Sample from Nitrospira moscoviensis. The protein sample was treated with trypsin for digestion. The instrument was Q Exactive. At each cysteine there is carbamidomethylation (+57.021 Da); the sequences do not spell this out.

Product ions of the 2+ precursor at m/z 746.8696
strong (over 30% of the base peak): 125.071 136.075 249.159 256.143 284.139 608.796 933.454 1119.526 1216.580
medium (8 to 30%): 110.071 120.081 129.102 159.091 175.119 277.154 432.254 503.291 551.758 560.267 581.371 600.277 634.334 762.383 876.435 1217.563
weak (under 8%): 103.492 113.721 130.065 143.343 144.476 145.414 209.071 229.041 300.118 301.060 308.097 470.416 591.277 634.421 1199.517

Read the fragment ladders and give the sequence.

Precursor m/z 746.8696 at 2+ works out to 1491.725 Da neutral mass.

y series, read from the C-terminus, beginning at water plus a proton (19.018):
y1 175.119: +156.101 = R
y ion 432.254: +257.135 = a gap that fits A + W, or E + K, or R + T (order open)
y ion 503.291: +71.037 = A
y ion 634.334: +131.043 = M
y ion 762.383: +128.049 = Q
y ion 876.435: +114.052 = N
y ion 933.454: +57.019 = G
y ion 1119.526: +186.072 = W
y ion 1216.580: +97.054 = P
How far from the last y ion to MH+? 276.15 = a gap that fits L/I + Y (order open)

Putting the steps together: [gap 276.15]PWGNQMA[gap 257.135]R. This is not a full sequence.

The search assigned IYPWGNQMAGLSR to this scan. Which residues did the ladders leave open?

276.15 = IY (calculated 276.147)
257.135 = GLS (calculated 257.138)
Total: 1491.729 Da calculated, 1491.725 Da from the precursor.

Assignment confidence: almost certain
Fragment assignments: Y immonium 136.08, W immonium 159.09, y1 175.12, a2 249.16, internal PW-28 256.14, b2 277.15, internal PW 284.14, y4 432.25, y5 503.29, y10-17^2 551.76, y10^2 560.27, y11-17^2 600.28, y11^2 608.80, y6 634.33, y7 762.38, y8 876.44, y9 933.45, y10 1119.53, y11 1216.58